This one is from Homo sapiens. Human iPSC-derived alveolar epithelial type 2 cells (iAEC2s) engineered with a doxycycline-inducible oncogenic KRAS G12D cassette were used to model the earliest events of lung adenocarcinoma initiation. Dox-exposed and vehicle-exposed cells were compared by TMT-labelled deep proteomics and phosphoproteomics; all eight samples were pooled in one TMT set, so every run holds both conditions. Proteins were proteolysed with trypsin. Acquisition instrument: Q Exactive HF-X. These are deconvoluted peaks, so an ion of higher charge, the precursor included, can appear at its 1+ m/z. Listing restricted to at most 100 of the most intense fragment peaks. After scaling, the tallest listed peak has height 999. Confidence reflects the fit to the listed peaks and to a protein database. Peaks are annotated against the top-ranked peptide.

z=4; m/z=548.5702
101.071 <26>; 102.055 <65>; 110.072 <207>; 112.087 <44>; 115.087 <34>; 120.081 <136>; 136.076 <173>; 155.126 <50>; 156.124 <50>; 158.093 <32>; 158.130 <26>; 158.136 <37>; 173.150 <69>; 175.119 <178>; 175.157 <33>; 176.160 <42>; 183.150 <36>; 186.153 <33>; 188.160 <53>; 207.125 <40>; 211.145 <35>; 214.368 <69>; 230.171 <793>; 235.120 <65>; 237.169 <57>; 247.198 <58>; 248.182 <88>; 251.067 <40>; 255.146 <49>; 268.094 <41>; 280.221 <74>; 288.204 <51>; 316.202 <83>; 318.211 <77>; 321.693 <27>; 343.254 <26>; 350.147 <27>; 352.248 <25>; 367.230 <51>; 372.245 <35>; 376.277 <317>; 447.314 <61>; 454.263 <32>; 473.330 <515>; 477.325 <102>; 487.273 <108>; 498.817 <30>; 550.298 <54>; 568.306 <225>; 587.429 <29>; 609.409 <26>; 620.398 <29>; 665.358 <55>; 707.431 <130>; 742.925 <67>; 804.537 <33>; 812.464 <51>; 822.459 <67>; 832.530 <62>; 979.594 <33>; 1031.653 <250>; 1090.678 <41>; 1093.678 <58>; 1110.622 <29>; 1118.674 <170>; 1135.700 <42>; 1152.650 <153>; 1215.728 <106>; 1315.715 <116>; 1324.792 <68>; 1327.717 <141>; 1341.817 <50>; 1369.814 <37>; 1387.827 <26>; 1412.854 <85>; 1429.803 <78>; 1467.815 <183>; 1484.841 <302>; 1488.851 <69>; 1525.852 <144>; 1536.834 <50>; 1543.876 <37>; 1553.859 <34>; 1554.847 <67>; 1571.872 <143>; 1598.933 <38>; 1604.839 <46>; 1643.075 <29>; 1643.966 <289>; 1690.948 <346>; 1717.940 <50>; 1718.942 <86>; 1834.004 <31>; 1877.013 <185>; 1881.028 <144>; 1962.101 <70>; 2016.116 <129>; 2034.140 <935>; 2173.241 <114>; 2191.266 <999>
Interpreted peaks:
110.072  Imm-H
112.087  Imm-R-NH3
120.081  Imm-F
230.171  tag ion
237.169  y2++
350.147  internal-PHD
376.277  y1
473.330  y2
587.429  b1
620.398  y3
707.431  y4
742.925  b9++
804.537  a4
822.459  y5
832.530  b4
979.594  b5
1118.674  b6-NH3
1135.700  b6
1215.728  b7-NH3
1341.817  a8
1369.814  b8
1467.815  b9-NH3
1484.841  b9
1543.876  a10
1553.859  b10-H2O
1554.847  b10-NH3
1571.872  b10
1604.839  y12
1690.948  a11
1718.942  b11
2191.266  prec
Best match: [TMT6plex]-K[TMT6plex]GSTFRPHDSFPK[TMT6plex]
ID confidence: firm
Modified residues: a TMT 6/10/11-plex tag on the N-terminus, a TMT 6/10/11-plex tag on K1 and a TMT 6/10/11-plex tag on K13
Elemental formula: C92[13C]12H162N23[15N]3O25
Monoisotopic mass: 2190.2518 Da
Matched intensity: 47%
Taxon: Homo sapiens
Residues whose order the peaks leave open: G2-T4, P7-H8